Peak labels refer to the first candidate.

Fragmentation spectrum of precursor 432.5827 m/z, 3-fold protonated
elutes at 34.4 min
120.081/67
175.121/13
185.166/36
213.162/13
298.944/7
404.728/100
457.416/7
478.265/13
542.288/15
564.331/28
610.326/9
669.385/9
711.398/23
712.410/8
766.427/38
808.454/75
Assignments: 120.081 (immonium F); 175.121 (y1); 185.166 (a2); 213.162 (b2); 404.728 (y6²⁺); 478.265 (y7²⁺); 542.288 (y9²⁺); 564.331 (y4); 711.398 (y5); 808.454 (y6)
First choice: VLAGFPFFNKR
Probability correct: 99%
Chemical formula: C64H94N16O13
Share of listed intensity explained: 83%
Bonds covered: 6 of 10
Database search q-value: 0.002
Peptide ends: one end was not made by the enzyme
Stretches of unproven order: V1-L2, A3-G4, F8-K10

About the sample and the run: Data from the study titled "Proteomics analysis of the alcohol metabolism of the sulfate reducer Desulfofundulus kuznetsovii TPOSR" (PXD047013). Species of origin: Desulfofundulus sp. TPOSR. Sample details: strain: TPOSR (DSM 110707); genome: GCF_011393055.1; material: cells; treatment: lactate (20 mM) as electron donor; time: mid-exponential phase. Protein digestion was performed with trypsin. Instrument and fragmentation method: Orbitrap Exploris 480, HCD.